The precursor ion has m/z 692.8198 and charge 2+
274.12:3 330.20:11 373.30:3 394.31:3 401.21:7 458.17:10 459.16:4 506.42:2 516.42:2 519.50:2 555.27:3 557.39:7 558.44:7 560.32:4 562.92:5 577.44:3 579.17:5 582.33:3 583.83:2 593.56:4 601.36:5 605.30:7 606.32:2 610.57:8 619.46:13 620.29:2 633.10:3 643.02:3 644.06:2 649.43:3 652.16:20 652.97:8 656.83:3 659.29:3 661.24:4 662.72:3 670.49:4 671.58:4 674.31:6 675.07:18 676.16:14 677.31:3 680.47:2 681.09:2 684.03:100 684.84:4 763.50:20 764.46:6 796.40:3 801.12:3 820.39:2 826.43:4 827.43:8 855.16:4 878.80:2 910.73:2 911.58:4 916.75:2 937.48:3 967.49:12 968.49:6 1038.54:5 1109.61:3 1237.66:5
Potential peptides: {"QM[+15.9949]AAGFSC[+57.0215]EIVR": "99%"}
Mass error: -1.8 ppm
Explained intensity: 47%
Bonds covered: 6 of 11
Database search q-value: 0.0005
Species: Homo sapiens
Residues the ladder does not order: Q1-M2, G5-F6, S7-C8, E9-I10, V11-R12
What each peak is: 274.12 -> y2 | 330.20 -> b3-NH3 | 401.21 -> b4-NH3 | 458.17 -> b5-NH3 | 459.16 -> b5-NH3 isotope | 516.42 -> y4 | 605.30 -> b6-NH3 | 606.32 -> b6-NH3 isotope | 659.29 -> y5-NH3 | 684.03 -> prec-H2O++ | 763.50 -> y6 | 764.46 -> y6 isotope | 967.49 -> y8 | 968.49 -> y8 isotope | 1038.54 -> y9 | 1109.61 -> y10

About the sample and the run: This one is from Homo sapiens. The digest was prepared with trypsin. Spectra were acquired on LTQ Orbitrap Elite. Fragment tolerance: 0.5 m/z.